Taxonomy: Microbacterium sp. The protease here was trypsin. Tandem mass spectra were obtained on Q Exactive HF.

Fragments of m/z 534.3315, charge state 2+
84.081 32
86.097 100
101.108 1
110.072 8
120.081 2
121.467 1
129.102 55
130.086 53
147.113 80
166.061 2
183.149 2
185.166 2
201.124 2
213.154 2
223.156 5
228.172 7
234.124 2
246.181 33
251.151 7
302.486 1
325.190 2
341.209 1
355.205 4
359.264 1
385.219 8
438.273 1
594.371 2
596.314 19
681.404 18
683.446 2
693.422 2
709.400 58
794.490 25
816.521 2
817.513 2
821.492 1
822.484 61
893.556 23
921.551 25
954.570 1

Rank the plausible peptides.
IDRPNLLVK - 0.99

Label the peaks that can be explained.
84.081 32 Imm-K-NH3
86.097 100 Imm-L/I
101.108 1 Imm-K
110.072 8 none
120.081 2 none
121.467 1 none
129.102 55 y1-H2O
130.086 53 y1-NH3
147.113 80 y1
166.061 2 none
183.149 2 none
185.166 2 none
201.124 2 a2
213.154 2 none
223.156 5 none
228.172 7 y2-H2O
234.124 2 none
246.181 33 y2
251.151 7 none
302.486 1 none
325.190 2 int. PNL
341.209 1 none
355.205 4 b6^2
359.264 1 y3
385.219 8 b3
438.273 1 int. PNLL
594.371 2 none
596.314 19 b5
681.404 18 a6
683.446 2 y6
693.422 2 none
709.400 58 b6
794.490 25 a7
816.521 2 none
817.513 2 none
821.492 1 none
822.484 61 b7
893.556 23 a8
921.551 25 b8
954.570 1 y8